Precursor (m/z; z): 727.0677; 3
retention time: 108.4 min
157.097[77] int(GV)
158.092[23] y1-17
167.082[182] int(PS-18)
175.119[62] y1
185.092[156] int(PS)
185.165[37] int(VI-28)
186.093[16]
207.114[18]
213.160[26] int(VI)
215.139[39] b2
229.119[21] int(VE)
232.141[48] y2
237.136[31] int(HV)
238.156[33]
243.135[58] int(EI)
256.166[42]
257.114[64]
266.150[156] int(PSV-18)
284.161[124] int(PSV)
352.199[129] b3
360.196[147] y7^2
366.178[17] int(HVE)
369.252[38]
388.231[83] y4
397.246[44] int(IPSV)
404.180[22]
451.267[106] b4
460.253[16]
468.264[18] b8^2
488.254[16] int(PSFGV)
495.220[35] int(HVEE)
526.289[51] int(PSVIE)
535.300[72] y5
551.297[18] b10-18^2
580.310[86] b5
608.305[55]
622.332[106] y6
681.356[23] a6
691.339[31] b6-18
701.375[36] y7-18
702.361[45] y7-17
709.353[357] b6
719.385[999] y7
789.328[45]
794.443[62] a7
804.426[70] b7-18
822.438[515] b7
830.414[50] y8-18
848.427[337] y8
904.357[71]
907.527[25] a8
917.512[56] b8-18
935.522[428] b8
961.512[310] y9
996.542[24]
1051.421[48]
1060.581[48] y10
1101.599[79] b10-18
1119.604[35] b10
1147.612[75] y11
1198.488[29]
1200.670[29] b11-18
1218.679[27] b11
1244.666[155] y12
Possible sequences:
1. TIHVEEIIPSVIEPSFGVGR	99%
Formula: C99H159N25O30
Mass error: +5.9 ppm
Explained intensity: 92%

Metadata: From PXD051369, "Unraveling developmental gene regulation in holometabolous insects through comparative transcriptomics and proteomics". This one is from Bombyx mori. Developmental time course of the silkworm Bombyx mori covering egg, larval, pupal and adult stages, profiled by paired proteomics and 3' RNA-seq from the same whole-animal samples. Five pooled replicates per timepoint were measured by label-free single-shot proteomics to characterise stage-specific protein dynamics and compare them with transcripts and with Drosophila melanogaster. Sample conditions: material: whole animal; time: pupa, day 3 post-pupation; stage: pupa. Digest: trypsin. The mass spectrometer used was Orbitrap Exploris 480, with HCD as the fragmentation method.